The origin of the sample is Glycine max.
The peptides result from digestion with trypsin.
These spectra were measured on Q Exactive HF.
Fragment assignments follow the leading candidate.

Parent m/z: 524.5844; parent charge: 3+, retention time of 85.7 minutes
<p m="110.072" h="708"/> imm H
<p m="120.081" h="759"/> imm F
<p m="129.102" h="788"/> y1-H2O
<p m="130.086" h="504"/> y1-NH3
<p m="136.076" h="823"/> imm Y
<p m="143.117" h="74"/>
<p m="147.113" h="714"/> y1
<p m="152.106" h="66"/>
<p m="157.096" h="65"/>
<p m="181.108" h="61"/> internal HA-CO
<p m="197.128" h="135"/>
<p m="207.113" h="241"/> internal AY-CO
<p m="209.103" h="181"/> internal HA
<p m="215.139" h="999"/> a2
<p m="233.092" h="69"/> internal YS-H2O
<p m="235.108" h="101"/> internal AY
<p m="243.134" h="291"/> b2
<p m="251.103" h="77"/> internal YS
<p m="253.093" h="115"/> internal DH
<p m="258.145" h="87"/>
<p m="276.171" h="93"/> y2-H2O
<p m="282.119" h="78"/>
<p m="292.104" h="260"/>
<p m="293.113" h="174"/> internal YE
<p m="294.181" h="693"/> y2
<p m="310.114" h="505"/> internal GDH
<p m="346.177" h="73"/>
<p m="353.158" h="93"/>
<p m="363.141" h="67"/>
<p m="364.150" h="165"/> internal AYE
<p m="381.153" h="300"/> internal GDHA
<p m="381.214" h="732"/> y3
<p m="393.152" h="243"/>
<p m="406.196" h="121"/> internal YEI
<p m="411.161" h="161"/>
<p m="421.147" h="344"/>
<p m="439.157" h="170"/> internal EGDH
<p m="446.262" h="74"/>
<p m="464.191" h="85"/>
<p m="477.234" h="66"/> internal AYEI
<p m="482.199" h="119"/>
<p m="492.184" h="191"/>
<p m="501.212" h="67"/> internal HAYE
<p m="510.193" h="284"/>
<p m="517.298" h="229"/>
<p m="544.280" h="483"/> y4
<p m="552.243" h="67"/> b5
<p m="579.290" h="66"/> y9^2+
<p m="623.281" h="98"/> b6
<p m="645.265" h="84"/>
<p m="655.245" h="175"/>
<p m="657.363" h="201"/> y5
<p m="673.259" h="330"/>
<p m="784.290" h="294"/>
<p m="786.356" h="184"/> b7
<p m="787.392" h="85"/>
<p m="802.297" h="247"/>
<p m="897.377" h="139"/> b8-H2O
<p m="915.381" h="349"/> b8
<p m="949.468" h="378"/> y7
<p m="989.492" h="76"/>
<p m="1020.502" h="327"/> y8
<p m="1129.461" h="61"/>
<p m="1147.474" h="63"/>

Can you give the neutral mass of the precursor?
Take the m/z, subtract 1.00728, multiply what remains by 3, and you get 1570.731 Da.

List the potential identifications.
* LEGDHAYEIYSFK: 99%
Probable co-eluting peptide: GVTTIIGGGDSVAAVEK, charge 3, m/z 525.29; its peaks: b2 157.10, b3 258.15, y4 446.26, y5 517.30, y11 989.49